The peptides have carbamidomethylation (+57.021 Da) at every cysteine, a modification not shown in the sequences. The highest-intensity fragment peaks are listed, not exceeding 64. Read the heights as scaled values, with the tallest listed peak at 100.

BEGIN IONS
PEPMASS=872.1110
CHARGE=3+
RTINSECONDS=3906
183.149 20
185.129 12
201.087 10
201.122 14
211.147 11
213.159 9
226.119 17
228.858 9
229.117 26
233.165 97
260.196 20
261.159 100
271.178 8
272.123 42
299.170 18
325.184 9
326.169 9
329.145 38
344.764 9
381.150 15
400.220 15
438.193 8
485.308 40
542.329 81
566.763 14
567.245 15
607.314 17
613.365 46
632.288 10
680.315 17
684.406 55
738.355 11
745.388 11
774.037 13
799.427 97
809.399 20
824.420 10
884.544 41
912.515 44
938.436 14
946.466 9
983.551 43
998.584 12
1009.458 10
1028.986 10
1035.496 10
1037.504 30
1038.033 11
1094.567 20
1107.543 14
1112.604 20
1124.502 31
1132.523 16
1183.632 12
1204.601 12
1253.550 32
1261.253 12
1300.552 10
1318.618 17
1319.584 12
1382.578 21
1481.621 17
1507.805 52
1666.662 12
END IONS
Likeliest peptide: GVDGVLWGGHEPLNAEALDAAGPQLK (0.98)
PTMs: none
Chemical formula: C116H180N32O37
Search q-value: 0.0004
Fragment ions: 799.427: y8, 542.329: y5, 684.406: y7, 1507.805: y15, 613.365: y6, 912.515: y9, 983.551: y10, 272.123: b3, 485.308: y4, 329.145: b4, 1037.504: y20++, 229.117: int(LD), 1094.567: y11-H2O, 1112.604: y11, 260.196: y2, 299.170: int(LNA), 226.119: int(PQ), 381.150: int(GGHE), 400.220: y8++, 201.122: int(LD-CO), 185.129: int(AL), 1183.632: y12, 201.087: int(AE), 325.184: int(PLN), 213.159: int(VL)

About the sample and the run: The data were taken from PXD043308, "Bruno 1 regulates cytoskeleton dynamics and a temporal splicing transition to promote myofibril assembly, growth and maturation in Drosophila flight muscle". The sample was prepared from Drosophila melanogaster. Experimental condition: material: flight muscle. The sample was digested using trypsin. Fragmentation by HCD; spectra measured on Q Exactive HF.